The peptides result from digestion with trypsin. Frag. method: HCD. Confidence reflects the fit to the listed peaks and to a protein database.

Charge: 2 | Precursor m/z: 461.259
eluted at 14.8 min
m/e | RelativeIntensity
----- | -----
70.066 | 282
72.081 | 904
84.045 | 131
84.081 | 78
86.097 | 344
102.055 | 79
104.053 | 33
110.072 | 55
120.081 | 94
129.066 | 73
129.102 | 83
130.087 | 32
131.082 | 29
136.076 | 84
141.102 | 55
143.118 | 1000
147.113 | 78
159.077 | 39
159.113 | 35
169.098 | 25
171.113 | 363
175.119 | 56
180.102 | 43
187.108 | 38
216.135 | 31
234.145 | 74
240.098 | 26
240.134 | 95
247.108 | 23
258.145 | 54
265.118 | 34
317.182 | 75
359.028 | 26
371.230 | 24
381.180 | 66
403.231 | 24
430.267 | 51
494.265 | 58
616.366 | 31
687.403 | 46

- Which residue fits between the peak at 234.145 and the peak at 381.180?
  Gap of 147.035 observed, consistent with residue mass 147.035 for methionine (M) with oxidation.

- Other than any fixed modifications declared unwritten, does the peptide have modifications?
  The answer is yes: oxidation on M7.

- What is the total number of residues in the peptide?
  The peptide has 9 residues.

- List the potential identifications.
  AVASVLM[+15.9949]SK 0.98

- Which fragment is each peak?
  147.113: y1
234.145: y2
381.180: y3
494.265: y4
171.113: b2
129.102: y1-H2O
130.087: y1-NH3
216.135: y2-H2O
317.182: y3-CH4SO
430.267: y4-CH4SO
616.366: y6-CH4SO
687.403: y7-CH4SO
143.118: a2
131.082: int(AS-CO)
159.077: int(AS)
159.113: int(SV-CO)
169.098: int(SV-H2O)
187.108: int(SV)
240.134: int(VAS-H2O)
258.145: int(VAS)
371.230: int(ASVL)
72.081: imm. V
84.081: imm. K-NH3
86.097: imm. L/I
104.053: imm. M

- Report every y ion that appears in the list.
  y1, y2, y3 and y4.

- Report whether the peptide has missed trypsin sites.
  None were missed.